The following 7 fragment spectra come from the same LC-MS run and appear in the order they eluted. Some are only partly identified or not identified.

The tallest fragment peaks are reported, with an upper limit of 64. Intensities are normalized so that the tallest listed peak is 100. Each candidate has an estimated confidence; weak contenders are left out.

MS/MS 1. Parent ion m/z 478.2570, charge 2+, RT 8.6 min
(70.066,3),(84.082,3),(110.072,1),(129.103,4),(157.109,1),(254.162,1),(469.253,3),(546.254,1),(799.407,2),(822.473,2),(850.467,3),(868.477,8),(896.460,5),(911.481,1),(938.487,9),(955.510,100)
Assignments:
- 546.254: y6
- 799.407: y8
- 254.162: b2
- 850.467: b8
- 822.473: a8
- 469.253: prec-H2O²⁺
- 955.510: prec
- 70.066: imm. P
First choice: RPRPGTGQS 0.85

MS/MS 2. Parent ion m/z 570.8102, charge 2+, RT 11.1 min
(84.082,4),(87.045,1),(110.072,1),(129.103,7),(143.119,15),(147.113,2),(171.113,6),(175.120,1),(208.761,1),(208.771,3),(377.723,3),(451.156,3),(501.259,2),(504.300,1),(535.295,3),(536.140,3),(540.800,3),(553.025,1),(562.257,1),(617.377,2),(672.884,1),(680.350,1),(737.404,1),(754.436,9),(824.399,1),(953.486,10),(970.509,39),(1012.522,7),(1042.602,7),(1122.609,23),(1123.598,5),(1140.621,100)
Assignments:
- 147.113: y1
- 617.377: y5
- 754.436: y6
- 377.723: y6²⁺
- 970.509: y8
- 535.295: y9²⁺
- 171.113: b2
- 680.350: b6
- 129.103: y1-H2O
- 737.404: y6-NH3
- 953.486: y8-NH3
- 143.119: a2
- 1140.621: prec
- 84.082: imm. K-NH3
- 110.072: imm. H
First choice: AVSEHRLSNK 0.99

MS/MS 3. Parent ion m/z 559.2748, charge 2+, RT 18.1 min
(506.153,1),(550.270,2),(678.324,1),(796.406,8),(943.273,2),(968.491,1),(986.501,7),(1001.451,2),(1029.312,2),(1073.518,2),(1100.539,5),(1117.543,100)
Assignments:
- 796.406: b7
- 968.491: b9
- 1001.451: y9-NH3
- 550.270: prec-H2O²⁺
- 1117.543: prec
First choice: VPRDRGDTAM 0.60

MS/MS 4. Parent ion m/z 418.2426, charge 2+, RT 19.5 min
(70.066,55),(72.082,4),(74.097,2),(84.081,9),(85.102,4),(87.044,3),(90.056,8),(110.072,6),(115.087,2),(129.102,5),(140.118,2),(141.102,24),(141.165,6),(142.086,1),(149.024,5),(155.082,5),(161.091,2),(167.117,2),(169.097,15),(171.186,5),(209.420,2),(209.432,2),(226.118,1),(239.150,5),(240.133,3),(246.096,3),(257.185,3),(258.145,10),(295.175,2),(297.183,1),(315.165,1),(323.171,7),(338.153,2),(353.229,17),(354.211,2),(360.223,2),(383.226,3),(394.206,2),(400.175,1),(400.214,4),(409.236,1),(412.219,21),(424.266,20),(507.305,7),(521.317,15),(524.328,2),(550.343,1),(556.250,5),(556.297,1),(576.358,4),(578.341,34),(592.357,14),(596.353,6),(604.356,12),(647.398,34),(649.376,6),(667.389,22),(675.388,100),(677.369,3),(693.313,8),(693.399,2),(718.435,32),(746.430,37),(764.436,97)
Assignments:
- 90.056: y1
- 161.091: y2
- 258.145: y3
- 315.165: y4
- 412.219: y5
- 424.266: b4
- 521.317: b5
- 578.341: b6
- 675.388: b7
- 746.430: b8
- 240.133: y3-H2O
- 550.343: a6
- 647.398: a7
- 718.435: a8
- 409.236: prec-H2O²⁺
- 141.102: internal PA-CO
- 155.082: internal GP
- 169.097: internal PA
- 226.118: internal GPA
- 323.171: internal PGPA
- 70.066: imm. P
First choice: RPLGPGPAA 0.99

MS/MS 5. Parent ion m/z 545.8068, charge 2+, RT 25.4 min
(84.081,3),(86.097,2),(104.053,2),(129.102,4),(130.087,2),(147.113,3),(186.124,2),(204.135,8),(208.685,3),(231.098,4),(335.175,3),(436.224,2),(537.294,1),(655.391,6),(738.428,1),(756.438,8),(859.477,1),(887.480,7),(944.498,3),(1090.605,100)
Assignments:
- 147.113: y1
- 204.135: y2
- 335.175: y3
- 436.224: y4
- 655.391: b6
- 756.438: b7
- 887.480: b8
- 944.498: b9
- 129.102: y1-H2O
- 130.087: y1-NH3
- 186.124: y2-H2O
- 738.428: b7-H2O
- 537.294: prec-NH3²⁺
- 1090.605: prec
- 84.081: imm. K-NH3
- 104.053: imm. M
First choice: RVQTAVTMGK 0.90

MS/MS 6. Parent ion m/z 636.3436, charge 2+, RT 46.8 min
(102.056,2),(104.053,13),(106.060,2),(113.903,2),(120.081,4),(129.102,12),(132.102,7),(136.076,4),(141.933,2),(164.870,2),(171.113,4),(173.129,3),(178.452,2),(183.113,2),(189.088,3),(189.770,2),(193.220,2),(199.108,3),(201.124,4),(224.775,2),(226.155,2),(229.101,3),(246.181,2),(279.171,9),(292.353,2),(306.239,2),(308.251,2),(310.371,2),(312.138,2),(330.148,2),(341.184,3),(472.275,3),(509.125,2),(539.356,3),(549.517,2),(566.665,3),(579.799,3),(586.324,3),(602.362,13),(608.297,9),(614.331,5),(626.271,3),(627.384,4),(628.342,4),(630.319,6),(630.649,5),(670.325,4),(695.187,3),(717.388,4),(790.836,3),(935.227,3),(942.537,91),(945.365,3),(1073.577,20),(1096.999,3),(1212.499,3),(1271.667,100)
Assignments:
- 132.102: y1
- 602.362: y5
- 717.388: y6
- 942.537: y8
- 1073.577: y9
- 199.108: b2
- 330.148: b3
- 670.325: b6
- 201.124: y2-H2O
- 312.138: b3-H2O
- 171.113: a2
- 226.155: internal PK
- 229.101: internal PM
- 341.184: internal PKD
- 104.053: imm. M
First choice: TPMPKDVRQSL 0.99

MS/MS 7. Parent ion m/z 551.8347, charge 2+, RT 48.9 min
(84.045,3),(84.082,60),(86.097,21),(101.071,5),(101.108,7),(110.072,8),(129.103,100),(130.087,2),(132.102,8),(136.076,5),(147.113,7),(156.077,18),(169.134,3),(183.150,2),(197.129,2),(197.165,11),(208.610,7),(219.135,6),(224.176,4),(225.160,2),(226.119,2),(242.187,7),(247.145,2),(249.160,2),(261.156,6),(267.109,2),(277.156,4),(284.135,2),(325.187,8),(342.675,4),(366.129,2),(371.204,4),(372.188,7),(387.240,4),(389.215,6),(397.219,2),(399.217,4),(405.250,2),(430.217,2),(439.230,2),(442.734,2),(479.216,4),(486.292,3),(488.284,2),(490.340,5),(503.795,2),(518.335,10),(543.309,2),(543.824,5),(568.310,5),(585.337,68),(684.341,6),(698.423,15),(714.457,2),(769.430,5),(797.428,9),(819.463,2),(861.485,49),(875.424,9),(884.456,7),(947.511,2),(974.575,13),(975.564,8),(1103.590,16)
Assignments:
- 147.113: y1
- 261.156: y2
- 389.215: y3
- 488.284: y4
- 585.337: y5
- 698.423: y6
- 861.485: y7
- 974.575: y8
- 242.187: b2
- 405.250: b3
- 518.335: b4
- 714.457: b6
- 129.103: y1-H2O
- 130.087: y1-NH3
- 371.204: y3-H2O
- 372.188: y3-NH3
- 568.310: y5-NH3
- 224.176: b2-H2O
- 225.160: b2-NH3
- 387.240: b3-H2O
- 101.108: a1
- 490.340: a4
- 169.134: internal PV-CO
- 197.129: internal PV
- 249.160: internal LY-CO
- 277.156: internal LY
- 325.187: internal PVQ
- 439.230: internal PVQN
- 84.045: imm. Q-NH3
- 84.082: imm. K-NH3
- 86.097: imm. L/I
- 101.071: imm. Q
- 136.076: imm. Y
First choice: KLYLPVQNK 0.99

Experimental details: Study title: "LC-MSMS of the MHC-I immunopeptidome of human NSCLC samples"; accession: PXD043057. The specimen is from Homo sapiens. Recorded for this sample: material: lung tumor tissue; clinical group: non-small cell lung carcinoma; extract: MHC class I immunoprecipitation (W6/32), eluted peptides. The peptides under study were measured in the absence of a protease digestion step. Acquisition instrument: orbitrap.